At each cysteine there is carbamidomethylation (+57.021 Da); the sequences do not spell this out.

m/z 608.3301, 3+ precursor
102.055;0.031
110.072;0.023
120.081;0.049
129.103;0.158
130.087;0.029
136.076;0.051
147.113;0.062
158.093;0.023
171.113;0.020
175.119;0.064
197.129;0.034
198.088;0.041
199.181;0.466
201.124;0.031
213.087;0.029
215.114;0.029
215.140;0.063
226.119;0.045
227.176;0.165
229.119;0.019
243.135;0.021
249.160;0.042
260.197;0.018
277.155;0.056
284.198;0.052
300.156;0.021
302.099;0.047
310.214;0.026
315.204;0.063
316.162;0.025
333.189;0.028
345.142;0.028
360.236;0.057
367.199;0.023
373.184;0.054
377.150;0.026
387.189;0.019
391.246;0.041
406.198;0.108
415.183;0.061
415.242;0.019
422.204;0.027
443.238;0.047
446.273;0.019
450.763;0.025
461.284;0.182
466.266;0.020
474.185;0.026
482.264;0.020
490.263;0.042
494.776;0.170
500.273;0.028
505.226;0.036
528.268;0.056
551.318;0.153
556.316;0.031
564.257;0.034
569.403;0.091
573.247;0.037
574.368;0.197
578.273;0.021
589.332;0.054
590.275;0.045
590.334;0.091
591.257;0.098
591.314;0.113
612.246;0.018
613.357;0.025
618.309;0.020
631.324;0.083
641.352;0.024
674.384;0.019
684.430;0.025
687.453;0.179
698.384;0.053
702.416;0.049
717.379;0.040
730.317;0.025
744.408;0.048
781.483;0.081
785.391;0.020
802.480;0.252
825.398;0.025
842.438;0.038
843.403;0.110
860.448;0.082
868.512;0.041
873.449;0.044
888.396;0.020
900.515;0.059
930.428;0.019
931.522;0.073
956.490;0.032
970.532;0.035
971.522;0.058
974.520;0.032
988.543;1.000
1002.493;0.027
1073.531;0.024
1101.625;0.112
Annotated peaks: none
First choice: no reliable match

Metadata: organism=Borreliella burgdorferi. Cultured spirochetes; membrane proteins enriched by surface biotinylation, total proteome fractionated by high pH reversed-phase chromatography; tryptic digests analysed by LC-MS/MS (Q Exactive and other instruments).